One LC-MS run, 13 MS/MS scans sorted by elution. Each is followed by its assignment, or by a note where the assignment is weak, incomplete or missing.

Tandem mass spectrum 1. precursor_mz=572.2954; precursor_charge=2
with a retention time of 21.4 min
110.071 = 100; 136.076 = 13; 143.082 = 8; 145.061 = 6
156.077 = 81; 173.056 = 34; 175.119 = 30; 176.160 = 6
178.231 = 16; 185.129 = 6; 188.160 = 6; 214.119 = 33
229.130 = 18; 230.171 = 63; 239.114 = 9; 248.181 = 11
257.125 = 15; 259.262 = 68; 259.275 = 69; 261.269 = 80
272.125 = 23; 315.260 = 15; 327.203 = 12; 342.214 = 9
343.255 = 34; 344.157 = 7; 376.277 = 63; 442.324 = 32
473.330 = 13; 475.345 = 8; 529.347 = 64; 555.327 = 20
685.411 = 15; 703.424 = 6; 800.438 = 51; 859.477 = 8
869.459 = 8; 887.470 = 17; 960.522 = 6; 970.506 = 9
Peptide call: [TMT6plex]-LVENN[Deamidated]STH (99%)
Annotated peaks:
110.071: immonium H
156.077: y1
230.171: cleaved tag
239.114: y2-H2O
257.125: y2
315.260: a1
343.255: b1
344.157: y3
442.324: b2
685.411: b4
800.438: b5
859.477: a6
869.459: b6-H2O
887.470: b6
970.506: b7-H2O

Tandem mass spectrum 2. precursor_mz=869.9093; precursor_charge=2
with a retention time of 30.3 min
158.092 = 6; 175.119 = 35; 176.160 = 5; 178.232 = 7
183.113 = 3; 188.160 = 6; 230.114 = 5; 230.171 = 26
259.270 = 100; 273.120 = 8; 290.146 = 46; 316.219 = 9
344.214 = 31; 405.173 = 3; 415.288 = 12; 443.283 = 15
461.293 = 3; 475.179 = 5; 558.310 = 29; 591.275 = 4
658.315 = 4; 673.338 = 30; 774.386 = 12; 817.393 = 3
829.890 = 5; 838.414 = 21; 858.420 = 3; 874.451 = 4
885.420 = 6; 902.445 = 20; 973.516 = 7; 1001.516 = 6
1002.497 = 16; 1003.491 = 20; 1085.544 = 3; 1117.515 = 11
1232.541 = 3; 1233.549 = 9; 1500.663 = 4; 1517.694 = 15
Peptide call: [TMT6plex]-NVN[Deamidated]DTQVM[Oxidation]VSDDR (99%)
Annotated peaks:
158.092: y1-NH3
175.119: y1
230.114: int. TQ
230.171: cleaved tag
273.120: y2-NH3
290.146: y2
316.219: a1
344.214: b1
405.173: y3
415.288: a2
443.283: b2
475.179: y4-NH3
558.310: b3
591.275: y5
673.338: b4
774.386: b5
874.451: a6
885.420: b6-NH3
902.445: b6
973.516: a7
1001.516: b7
1117.515: y10-CH4SO
1232.541: y11-CH4SO

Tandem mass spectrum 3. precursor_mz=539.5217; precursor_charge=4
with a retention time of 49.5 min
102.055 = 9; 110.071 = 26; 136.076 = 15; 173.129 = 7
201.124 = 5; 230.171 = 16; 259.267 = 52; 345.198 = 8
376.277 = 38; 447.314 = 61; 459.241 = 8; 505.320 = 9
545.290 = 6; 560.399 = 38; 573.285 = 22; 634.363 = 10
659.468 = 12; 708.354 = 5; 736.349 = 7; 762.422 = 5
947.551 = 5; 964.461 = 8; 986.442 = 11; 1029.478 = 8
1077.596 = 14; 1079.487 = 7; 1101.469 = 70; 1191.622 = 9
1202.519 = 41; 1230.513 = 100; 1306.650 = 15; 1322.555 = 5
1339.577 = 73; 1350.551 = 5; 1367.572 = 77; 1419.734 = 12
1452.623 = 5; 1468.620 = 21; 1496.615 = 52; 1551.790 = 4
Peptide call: [TMT6plex]-DNNYLDDEHEVIAK[TMT6plex] with a sodium ion in place of a proton (+21.982 Da); the site is not settled (90%)
Annotated peaks:
102.055: immonium E
110.071: immonium H
136.076: immonium Y
230.171: cleaved tag
345.198: b1
376.277: y1
447.314: y2
459.241: b2
545.290: a3
560.399: y3
573.285: b3
659.468: y4
708.354: a4
736.349: b4
964.461: b6
1101.469: b7
1191.622: y8
1202.519: a8
1230.513: b8
1306.650: y9
1339.577: a9
1350.551: b9-NH3
1367.572: b9
1419.734: y10
1468.620: a10
1496.615: b10

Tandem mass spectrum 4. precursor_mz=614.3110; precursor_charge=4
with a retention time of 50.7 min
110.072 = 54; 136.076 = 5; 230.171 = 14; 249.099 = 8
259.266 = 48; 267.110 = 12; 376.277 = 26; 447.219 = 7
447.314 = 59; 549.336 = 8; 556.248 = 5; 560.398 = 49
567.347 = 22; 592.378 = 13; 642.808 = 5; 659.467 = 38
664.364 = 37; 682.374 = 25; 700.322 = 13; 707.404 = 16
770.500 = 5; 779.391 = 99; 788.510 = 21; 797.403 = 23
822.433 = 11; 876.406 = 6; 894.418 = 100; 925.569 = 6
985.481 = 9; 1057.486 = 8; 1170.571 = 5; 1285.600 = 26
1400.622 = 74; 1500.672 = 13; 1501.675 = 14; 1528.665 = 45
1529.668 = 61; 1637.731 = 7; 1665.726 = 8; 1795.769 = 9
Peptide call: [TMT6plex]-YRDN[Deamidated]N[Deamidated]YLDDEHEVIAK[TMT6plex] (95%)
Annotated peaks:
110.072: immonium H
136.076: immonium Y
230.171: cleaved tag
249.099: int. EH-H2O
267.110: int. EH
376.277: y1
447.314: y2
549.336: b2
556.248: b11+++
560.398: y3
659.467: y4
664.364: b3
770.500: y5-H2O
779.391: b4
788.510: y5
876.406: b5-H2O
894.418: b5
925.569: y6
1057.486: b6
1170.571: b7
1285.600: b8
1400.622: b9
1501.675: a10
1529.668: b10
1795.769: b12

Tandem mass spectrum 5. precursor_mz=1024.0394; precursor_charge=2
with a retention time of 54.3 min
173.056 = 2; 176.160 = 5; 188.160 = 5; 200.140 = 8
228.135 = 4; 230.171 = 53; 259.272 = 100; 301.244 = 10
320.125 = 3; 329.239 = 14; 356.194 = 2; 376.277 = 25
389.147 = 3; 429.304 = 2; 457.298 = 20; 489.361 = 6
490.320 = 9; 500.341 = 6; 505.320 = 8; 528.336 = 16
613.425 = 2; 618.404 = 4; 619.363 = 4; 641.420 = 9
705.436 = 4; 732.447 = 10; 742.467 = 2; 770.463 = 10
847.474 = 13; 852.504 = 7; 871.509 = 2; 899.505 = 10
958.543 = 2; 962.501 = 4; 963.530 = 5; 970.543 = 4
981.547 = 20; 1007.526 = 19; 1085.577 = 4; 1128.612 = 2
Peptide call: [TMT6plex]-VQALEEANN[Deamidated]DLENK[TMT6plex] as its M+1 isotope (70%) / [TMT6plex]-VQALEEAN[Deamidated]N[Deamidated]DLENK[TMT6plex] (15%)
The extra dalton could be deamidation or an isotope peak.
Annotated peaks under the best match:
230.171: cleaved tag
301.244: a1
329.239: b1
376.277: y1
429.304: a2
457.298: b2
490.320: y2
500.341: a3
528.336: b3
613.425: a4
619.363: y3
641.420: b4
732.447: y4
742.467: a5
770.463: b5
847.474: y5
871.509: a6
899.505: b6
962.501: y6
970.543: b7

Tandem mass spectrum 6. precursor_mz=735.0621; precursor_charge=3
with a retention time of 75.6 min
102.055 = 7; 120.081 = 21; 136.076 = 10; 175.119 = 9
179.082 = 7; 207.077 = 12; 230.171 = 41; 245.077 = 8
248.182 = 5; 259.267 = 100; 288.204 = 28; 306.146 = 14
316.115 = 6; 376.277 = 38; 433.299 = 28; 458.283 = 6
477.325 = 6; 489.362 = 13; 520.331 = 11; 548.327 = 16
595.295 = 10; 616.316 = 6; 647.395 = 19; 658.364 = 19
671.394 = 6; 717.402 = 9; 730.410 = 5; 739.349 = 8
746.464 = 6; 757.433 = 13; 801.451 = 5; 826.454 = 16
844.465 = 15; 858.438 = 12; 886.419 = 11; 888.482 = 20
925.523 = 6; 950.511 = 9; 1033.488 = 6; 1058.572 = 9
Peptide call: [TMT6plex]-LDAEVSVDGN[Deamidated]NLVVN[Deamidated]GK[TMT6plex] (50%) / [TMT6plex]-LDAEVSVDGNN[Deamidated]LVVN[Deamidated]GK[TMT6plex] (40%)
The peaks do not settle the modification site.
Annotated peaks under the best match:
102.055: immonium E
230.171: cleaved tag
316.115: int. DAE
376.277: y1
433.299: y2
458.283: b2
548.327: y3
647.395: y4
658.364: b4
746.464: y5
757.433: b5
826.454: b6-H2O
844.465: b6
925.523: b7-H2O

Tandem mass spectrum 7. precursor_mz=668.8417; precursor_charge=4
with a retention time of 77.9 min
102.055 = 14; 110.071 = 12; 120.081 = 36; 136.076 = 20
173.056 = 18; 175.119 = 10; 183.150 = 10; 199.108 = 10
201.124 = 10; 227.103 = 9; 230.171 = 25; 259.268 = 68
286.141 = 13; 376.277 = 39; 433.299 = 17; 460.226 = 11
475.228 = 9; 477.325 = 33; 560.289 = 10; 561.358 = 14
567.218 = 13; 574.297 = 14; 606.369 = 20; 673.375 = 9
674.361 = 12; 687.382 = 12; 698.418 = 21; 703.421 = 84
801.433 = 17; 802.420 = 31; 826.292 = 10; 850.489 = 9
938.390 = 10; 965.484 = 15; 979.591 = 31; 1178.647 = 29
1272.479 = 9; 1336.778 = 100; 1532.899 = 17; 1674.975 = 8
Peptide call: [TMT6plex]-DN[Deamidated]TLQYQTEAADELFPETK[TMT6plex] (40%) / [TMT6plex]-DNTLQYQTEAADELFPETK[TMT6plex] as its M+1 isotope (35%) / [TMT6plex]-DNTLQ[Deamidated]YQTEAADELFPETK[TMT6plex] (15%)
Annotated peaks under the best match:
102.055: immonium E
120.081: immonium F
136.076: immonium Y
230.171: cleaved tag
376.277: y1
460.226: b2
477.325: y2
606.369: y3
674.361: b4
703.421: y4
802.420: b5
850.489: y5
965.484: b6

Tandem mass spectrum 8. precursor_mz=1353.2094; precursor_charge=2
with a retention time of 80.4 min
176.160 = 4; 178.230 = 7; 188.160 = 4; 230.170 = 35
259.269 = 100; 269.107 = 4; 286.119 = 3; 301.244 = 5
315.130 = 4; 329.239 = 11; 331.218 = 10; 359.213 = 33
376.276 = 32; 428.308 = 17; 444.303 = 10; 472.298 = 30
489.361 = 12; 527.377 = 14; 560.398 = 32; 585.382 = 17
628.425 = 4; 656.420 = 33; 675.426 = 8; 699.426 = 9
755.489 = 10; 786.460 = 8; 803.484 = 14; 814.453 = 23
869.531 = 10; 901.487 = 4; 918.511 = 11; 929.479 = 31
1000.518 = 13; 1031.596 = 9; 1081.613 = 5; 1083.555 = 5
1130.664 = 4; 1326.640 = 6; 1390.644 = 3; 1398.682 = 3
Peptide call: [TMT6plex]-ELLNDDAM[Oxidation]NEALVIDQDAIK[TMT6plex] as its M+1 isotope (99%)
Annotated peaks:
230.170: cleaved tag
315.130: int. NEA
331.218: a1
359.213: b1
376.276: y1
444.303: a2
472.298: b2
489.361: y2
560.398: y3
585.382: b3
675.426: y4
699.426: b4
786.460: y5-NH3
803.484: y5
814.453: b5
901.487: y6-NH3
918.511: y6
929.479: b6
1000.518: b7
1031.596: y7
1083.555: b8-CH4SO
1130.664: y8
1326.640: b10-CH4SO
1390.644: b10

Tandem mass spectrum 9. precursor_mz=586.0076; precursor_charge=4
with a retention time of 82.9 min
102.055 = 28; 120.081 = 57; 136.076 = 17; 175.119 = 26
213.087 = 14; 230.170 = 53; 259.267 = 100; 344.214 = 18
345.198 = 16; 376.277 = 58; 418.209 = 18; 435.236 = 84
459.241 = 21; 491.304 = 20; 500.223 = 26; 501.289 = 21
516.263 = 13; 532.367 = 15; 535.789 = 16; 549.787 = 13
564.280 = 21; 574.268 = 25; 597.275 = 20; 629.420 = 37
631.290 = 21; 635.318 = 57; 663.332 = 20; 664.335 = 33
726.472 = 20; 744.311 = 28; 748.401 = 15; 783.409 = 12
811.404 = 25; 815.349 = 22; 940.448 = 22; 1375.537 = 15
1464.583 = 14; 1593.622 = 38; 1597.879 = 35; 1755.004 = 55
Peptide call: [TMT6plex]-DNDGFFEETAAEIAEPYR, carrying a calcium ion in place of two protons (+37.947 Da) at an undetermined site (90%)
Annotated peaks:
102.055: immonium E
120.081: immonium F
136.076: immonium Y
175.119: y1
230.170: cleaved tag
345.198: b1
418.209: y3-NH3
435.236: y3
459.241: b2
564.280: y4
574.268: b3
631.290: b4
635.318: y5
748.401: y6
1375.537: b10-H2O
1464.583: b11
1593.622: b12

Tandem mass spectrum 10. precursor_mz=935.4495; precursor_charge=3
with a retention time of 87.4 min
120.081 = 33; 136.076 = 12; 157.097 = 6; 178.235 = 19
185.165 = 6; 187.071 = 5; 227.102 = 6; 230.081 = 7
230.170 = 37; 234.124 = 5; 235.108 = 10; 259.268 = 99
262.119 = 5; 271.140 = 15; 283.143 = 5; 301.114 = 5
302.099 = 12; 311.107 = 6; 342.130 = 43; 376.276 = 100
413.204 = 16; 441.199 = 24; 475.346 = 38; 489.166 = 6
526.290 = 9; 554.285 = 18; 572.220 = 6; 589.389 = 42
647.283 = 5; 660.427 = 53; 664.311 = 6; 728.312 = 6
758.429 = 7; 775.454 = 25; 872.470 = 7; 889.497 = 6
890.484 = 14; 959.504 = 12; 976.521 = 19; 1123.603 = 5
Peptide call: GVNFYM[Oxidation]PEDVLVADDFSNDANVK[TMT6plex] (99%)
Annotated peaks:
120.081: immonium F
136.076: immonium Y
157.097: b2
187.071: int. AD
227.102: int. PE
230.170: cleaved tag
234.124: int. NF-CO
235.108: int. FS
262.119: int. NF
271.140: b3
301.114: int. NDA
302.099: int. ADD
311.107: int. YM[Oxidation]
342.130: int. PED
376.276: y1
441.199: int. PEDV
475.346: y2
489.166: int. M[Oxidation]PED
554.285: int. PEDVL
572.220: int. NFYM[Oxidation]
589.389: y3
660.427: y4
664.311: b6-CH4SO
728.312: b6
758.429: y5-NH3
775.454: y5
872.470: y6-NH3
889.497: y6
959.504: y7-NH3
976.521: y7
1123.603: y8

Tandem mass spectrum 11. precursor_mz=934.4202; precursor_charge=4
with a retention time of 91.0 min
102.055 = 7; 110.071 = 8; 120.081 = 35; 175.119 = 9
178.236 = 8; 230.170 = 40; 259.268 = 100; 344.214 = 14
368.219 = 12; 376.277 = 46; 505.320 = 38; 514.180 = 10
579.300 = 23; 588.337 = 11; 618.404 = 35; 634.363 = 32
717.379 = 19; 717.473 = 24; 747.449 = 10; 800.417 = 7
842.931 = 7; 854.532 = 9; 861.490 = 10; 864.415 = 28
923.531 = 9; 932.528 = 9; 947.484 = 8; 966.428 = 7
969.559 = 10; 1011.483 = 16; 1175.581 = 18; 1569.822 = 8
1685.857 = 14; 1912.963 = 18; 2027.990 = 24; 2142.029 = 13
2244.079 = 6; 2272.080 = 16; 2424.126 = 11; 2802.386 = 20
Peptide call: [TMT6plex]-NPFEM[Oxidation]FFGGSQPN[Deamidated]GEDEAESQEEANIEEK[TMT6plex] (80%)
Annotated peaks:
102.055: immonium E
120.081: immonium F
230.170: cleaved tag
344.214: b1
376.277: y1
505.320: y2
514.180: int. PN[Deamidated]GED
588.337: b3
634.363: y3
717.379: b4
747.449: y4
800.417: b5-CH4SO
861.490: y5
864.415: b5
932.528: y6
947.484: b6-CH4SO
1011.483: b6

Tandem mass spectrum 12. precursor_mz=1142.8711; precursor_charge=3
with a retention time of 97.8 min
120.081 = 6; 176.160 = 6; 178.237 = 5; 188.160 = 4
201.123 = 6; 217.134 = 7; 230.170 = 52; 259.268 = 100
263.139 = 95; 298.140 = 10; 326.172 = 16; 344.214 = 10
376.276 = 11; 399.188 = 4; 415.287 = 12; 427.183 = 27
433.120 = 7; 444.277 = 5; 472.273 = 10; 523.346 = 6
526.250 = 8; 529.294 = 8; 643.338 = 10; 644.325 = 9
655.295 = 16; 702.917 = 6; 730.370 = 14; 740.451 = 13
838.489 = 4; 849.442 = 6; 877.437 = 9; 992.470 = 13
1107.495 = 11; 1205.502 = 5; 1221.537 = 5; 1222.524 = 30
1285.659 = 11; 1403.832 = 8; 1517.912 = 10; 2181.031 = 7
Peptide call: [TMT6plex]-NQGNSFN[Deamidated]DDPFANDGK[TMT6plex]PIDISDDDLPF (90%)
Annotated peaks:
120.081: immonium F
230.170: cleaved tag
263.139: y2
326.172: int. PID
344.214: b1
433.120: int. SDDD
444.277: a2
472.273: b2
529.294: b3
643.338: b4
730.370: b5
849.442: a6
877.437: b6
992.470: b7
1107.495: b8
1205.502: b9-NH3
1222.524: b9
2181.031: b16

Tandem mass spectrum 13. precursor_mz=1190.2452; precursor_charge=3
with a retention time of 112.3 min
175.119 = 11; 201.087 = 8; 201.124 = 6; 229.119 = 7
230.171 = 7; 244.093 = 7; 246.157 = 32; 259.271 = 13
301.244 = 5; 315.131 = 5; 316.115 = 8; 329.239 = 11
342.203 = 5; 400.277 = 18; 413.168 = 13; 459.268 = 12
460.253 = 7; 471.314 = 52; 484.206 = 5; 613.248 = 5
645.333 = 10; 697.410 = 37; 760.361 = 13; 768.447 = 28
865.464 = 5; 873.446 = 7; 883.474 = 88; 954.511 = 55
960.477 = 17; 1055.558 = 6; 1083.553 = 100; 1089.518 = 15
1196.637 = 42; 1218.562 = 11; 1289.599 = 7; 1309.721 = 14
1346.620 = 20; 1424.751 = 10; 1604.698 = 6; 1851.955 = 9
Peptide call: [TMT6plex]-VAAPEADAELIDLDQAIEEGAEESLN[Deamidated]ADVNAR (90%) / [TMT6plex]-VAAPEADAELIDLDQAIEEGAEESLNADVN[Deamidated]AR (10%)
The peaks do not settle the modification site.
Annotated peaks under the best match:
175.119: y1
201.087: int. EA
201.124: int. SL
229.119: int. ID
230.171: cleaved tag
244.093: int. DQ
246.157: y2
301.244: a1
315.131: int. DQA
316.115: int. EAD
329.239: b1
342.203: int. LID
400.277: b2
413.168: int. PEAD
459.268: y4
471.314: b3
484.206: int. PEADA
613.248: int. PEADAE
645.333: y6
697.410: b5
760.361: y7
768.447: b6
865.464: b7-H2O
873.446: y8
883.474: b7
954.511: b8
960.477: y9
1055.558: a9
1083.553: b9
1089.518: y10
1196.637: b10
1218.562: y11
1289.599: y12
1309.721: b11
1346.620: y13
1424.751: b12
1604.698: y15
1851.955: b16

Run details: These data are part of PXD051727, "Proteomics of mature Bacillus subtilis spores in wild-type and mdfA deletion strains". Species: Bacillus subtilis PY79. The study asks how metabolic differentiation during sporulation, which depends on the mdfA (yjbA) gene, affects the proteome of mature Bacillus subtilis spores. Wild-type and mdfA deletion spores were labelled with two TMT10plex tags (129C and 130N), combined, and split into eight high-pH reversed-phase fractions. Sample details: strain: PY79; material: mature spores; extract: high pH reversed-phase peptide fraction; fraction: 1. The proteins were cleaved with trypsin. Measurements were performed with Orbitrap Fusion as the instrument.